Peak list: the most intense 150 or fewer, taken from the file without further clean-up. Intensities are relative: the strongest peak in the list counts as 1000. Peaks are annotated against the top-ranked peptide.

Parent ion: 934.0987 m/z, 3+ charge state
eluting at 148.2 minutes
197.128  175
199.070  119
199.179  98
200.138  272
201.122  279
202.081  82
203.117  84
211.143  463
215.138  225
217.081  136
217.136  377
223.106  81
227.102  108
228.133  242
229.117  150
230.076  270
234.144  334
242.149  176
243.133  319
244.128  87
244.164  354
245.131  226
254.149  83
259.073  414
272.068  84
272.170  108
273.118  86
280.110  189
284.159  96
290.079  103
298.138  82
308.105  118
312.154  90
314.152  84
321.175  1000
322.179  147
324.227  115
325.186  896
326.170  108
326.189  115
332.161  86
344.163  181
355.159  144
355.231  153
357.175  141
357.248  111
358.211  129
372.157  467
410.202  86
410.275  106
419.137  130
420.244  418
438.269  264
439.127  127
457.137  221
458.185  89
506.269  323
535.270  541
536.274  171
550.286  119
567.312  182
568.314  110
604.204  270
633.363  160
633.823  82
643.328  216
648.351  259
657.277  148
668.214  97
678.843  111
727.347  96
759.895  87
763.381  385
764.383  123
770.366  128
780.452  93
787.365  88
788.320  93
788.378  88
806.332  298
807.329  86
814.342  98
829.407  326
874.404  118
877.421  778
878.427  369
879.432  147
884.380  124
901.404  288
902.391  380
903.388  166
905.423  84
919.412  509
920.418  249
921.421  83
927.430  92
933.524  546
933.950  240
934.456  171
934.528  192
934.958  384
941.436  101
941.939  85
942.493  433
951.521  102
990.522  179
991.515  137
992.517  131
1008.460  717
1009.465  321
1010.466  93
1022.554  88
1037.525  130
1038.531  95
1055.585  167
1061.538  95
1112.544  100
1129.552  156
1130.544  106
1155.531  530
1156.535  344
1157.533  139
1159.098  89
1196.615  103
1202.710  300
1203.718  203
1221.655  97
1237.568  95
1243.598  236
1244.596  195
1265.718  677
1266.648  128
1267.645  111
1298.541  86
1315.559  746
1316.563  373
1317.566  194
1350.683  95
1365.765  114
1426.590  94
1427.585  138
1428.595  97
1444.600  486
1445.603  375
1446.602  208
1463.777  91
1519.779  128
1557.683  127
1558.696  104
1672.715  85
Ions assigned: 234.144 = y2 +SK; 321.175 = y3 +S; 420.244 = y4 +V; 535.270 = y5 +D; 648.351 = y6 +I; 763.381 = y7 +D; 877.421 = y8 +N; 1008.460 = y9 +M; 1155.531 = y10 +F; 1315.559 = y11 +C[+57.0215]; 1444.600 = y12 +E; 1557.683 = y13 +I; 941.436 = y16^2+ +PLN; 245.131 = b2 +LM; 332.161 = b3 +S; 806.332 = b8; 919.412 = b9 +L; 1129.552 = b11 +PL; 1243.598 = b12 +N; 1298.541 = y11-NH3; 1426.590 = y12-H2O; 1427.585 = y12-NH3; 314.152 = b3-H2O; 788.320 = b8-H2O; 901.404 = b9-H2O; 902.391 = b9-NH3; 217.136 = a2; 200.138 = LN-CO internal; 201.122 = DL-CO internal; 202.081 = NS internal; 211.143 = LP internal; 215.138 = IE-CO internal; 228.133 = LN internal; 229.117 = DL internal; 230.076 = ND internal; 243.133 = IE internal; 272.068 = EC[+57.0215]-H2O internal; 273.118 = SAN internal; 280.110 = C[+57.0215]F-CO internal; 290.079 = EC[+57.0215] internal; 308.105 = C[+57.0215]F internal; 324.227 = LPL internal; 325.186 = PLN internal; 326.170 = DLP internal; 357.175 = NIE internal; 438.269 = LPLN internal; 458.185 = NDID internal; 567.312 = PLNIE internal; 322.179 = y3 isotope; 326.189 = PLN internal isotope; 536.274 = y5 isotope; 568.314 = PLNIE internal isotope; 764.383 = y7 isotope; 807.329 = b8 isotope; 878.427 = y8 isotope; 879.432 = y8 2nd isotope; 903.388 = b9-NH3 isotope; 920.418 = b9 isotope; 921.421 = b9 2nd isotope; 941.939 = y16^2+ isotope; 1009.465 = y9 isotope; 1010.466 = y9 2nd isotope; 1156.535 = y10 isotope; 1157.533 = y10 2nd isotope; 1244.596 = b12 isotope; 1316.563 = y11 isotope; 1317.566 = y11 2nd isotope; 1428.595 = y12-NH3 isotope; 1445.603 = y12 isotope; 1446.602 = y12 2nd isotope; 1558.696 = y13 isotope
Best hit: LMSANSSDLPLNIEC[+57.0215]FMNDIDVSSK 99%
Modified residues: carbamidomethylation on C15 | Calculated mass: 2799.2765 Da | Mass error: -0.8 ppm | Explained intensity: 59% | Backbone bonds with an ion: 17 of 24 | Protein's organism: Sparus aurata | Residues the ladder does not order: L1-M2, A4-D8, P10-L11, S24-K25

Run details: The analysed material came from Sparus aurata. Experimental condition: material: skin mucus; treatment: repeated net-handling. Proteins were cut into peptides with trypsin. MS used: Q Exactive.